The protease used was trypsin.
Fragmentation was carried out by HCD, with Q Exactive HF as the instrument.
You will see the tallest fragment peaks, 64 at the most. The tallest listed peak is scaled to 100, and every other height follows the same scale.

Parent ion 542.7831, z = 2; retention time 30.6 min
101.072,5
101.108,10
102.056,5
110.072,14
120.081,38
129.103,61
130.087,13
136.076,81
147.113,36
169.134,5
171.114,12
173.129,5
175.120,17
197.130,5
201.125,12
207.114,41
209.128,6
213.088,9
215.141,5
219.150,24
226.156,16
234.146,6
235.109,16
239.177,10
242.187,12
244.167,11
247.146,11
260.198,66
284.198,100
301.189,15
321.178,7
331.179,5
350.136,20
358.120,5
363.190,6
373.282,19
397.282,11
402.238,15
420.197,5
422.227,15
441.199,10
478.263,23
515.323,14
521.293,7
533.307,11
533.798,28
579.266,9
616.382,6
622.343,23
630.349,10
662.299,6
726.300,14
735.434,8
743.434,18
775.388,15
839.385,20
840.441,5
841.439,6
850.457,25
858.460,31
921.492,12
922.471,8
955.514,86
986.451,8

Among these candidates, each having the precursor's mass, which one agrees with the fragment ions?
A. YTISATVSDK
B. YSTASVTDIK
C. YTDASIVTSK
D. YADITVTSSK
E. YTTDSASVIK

D - YADITVTSSK. b and y ions with a match: 2 for A, 3 for B, 3 for C, 11 for D and 4 for E.

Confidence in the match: firm, 99%
Assignments: immonium Y = 136.076, y1-H2O = 129.103, a2 = 207.114, y1 = 147.113, y8 = 850.457, y6 = 622.343, b3 = 350.136, b2 = 235.109, y4 = 422.227, y1-NH3 = 130.087, y9 = 921.492, immonium K = 101.108, y7 = 735.434, y5 = 521.293, y3 = 321.178, y2 = 234.146
Probable co-eluting peptide: KPDIDITGPK (2+, m/z 542.31): b2 = 226.156, y2 = 244.167, y3 = 301.189, y4 = 402.238, y5 = 515.323, y6 = 630.349, y7 = 743.434, y8 = 858.460, y9 = 955.514